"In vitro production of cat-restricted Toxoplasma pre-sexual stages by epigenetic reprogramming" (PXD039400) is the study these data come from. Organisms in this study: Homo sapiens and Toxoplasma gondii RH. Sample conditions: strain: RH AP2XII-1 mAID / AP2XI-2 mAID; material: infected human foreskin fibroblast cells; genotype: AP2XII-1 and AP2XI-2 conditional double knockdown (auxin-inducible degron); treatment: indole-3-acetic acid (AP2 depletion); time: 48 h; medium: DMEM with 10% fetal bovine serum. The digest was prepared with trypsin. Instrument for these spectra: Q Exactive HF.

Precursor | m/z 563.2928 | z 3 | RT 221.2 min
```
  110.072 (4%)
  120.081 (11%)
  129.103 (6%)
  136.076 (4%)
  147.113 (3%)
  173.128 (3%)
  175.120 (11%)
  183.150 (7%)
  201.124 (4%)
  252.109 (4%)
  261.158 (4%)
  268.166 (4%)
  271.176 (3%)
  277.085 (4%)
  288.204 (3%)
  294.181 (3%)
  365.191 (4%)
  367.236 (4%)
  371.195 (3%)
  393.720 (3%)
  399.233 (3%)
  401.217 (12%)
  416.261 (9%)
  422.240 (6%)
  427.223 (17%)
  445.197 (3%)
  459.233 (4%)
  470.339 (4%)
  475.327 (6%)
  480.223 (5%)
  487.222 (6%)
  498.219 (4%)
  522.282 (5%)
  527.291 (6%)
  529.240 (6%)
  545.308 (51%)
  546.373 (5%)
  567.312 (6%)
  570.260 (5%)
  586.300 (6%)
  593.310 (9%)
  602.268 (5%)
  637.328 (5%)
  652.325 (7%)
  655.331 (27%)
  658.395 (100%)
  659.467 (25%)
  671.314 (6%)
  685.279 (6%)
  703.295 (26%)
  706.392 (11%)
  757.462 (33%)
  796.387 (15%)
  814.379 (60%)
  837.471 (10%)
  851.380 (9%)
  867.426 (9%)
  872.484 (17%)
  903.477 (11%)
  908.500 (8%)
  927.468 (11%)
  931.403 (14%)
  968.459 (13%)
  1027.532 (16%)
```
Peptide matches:
* M[Oxidation]EPITDLDVLEQLR [high]
Modified residues: oxidation on M1; Chemical formula: C72H122N18O26S; Calculated mass: 1686.8498 Da; Cleavages seen: 10 of 13; Source protein: Rhoptry neck protein RON3 (BN1205_064400, V4YW47); Residues: 1137-1150; Organism: Toxoplasma gondii; Measured neutral mass: 1686.857 Da; Order taken from the database: M1-E2, P3-I4, T5-D6
Fragment assignments:
y1 175.12
y2-NH3 271.18
b2 277.09
y2 288.20
int LEQ 371.20
y3-NH3 399.23
y3 416.26
b4 487.22
y4-H2O 527.29
y4 545.31
b5-H2O 570.26
int PITDLD 655.33
y5 658.40
b6-H2O 685.28
b6 703.30
y12(2+) 706.39
y6 757.46
y7 872.48
b8 931.40